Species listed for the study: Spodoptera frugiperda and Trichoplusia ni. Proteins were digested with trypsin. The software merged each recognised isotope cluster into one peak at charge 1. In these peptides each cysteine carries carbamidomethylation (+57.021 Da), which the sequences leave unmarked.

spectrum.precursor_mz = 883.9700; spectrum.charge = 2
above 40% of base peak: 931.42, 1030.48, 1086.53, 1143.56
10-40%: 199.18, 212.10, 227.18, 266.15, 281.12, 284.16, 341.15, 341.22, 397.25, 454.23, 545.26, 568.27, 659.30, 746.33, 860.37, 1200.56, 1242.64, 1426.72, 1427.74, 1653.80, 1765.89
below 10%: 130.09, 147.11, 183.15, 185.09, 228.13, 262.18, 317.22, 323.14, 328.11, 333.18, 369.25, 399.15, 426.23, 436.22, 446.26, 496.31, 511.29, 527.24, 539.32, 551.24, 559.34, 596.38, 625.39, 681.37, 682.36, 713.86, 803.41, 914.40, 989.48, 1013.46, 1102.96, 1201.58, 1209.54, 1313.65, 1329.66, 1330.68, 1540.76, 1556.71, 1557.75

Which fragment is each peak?
mz,ion
147.11,y1 +K
333.18,y3 +DA
545.26,y5 +PD
659.30,y6 +N
746.33,y7 +S
860.37,y8 +N
931.42,y9 +A
1030.48,y10 +V
1143.56,y11 +L
1242.64,y12 +V
1329.66,y13 +S
1426.72,y14 +P
713.86,y14(2+)
1540.76,y15 +N
227.18,b2 +IL
341.22,b3 +N
130.09,y1-NH3
527.24,y5-H2O
914.40,y9-NH3
1013.46,y10-NH3
199.18,a2
185.09,int(PS)
212.10,int(NP)
228.13,int(LN)
266.15,int(PSV-H2O)
284.16,int(PSV)
328.11,int(PDD)
397.25,int(PSVL)
399.15,int(PDDA)
496.31,int(PSVLV)

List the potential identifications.
ILNPSVLVANSNPDDAK (prob. 99%)

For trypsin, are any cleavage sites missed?
Zero.

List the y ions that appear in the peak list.
y1, y3, y5, y6, y7, y8, y9, y10, y11, y12, y13, y14 and y15.